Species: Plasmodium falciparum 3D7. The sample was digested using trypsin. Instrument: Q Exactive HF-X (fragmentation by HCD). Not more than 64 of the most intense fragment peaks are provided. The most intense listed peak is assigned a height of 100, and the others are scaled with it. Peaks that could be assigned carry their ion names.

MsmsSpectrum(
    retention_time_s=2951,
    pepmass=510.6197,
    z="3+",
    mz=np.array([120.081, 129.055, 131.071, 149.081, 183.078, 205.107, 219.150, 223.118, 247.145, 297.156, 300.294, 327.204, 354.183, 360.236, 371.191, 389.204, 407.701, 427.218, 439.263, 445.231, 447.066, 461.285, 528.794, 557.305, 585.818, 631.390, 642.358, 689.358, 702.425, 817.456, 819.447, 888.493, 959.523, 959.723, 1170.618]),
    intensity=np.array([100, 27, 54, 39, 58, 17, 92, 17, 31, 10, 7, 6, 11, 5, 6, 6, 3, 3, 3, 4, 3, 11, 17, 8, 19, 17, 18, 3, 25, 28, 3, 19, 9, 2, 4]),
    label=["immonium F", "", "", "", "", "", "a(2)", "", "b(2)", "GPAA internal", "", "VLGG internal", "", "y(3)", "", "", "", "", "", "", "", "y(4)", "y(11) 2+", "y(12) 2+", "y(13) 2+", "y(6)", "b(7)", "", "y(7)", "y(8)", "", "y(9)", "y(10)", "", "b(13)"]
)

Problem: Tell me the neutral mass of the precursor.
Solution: The neutral mass is 1528.837 Da, from (m/z − 1.00728) × 3.

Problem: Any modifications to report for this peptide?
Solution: No modifications to list.

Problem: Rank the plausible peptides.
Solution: FVLGGPAADAGLTGRK (prob. 0.99)

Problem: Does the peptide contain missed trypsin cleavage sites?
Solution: Yes, 1: after R15.

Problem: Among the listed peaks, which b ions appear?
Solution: b2, b7 and b13.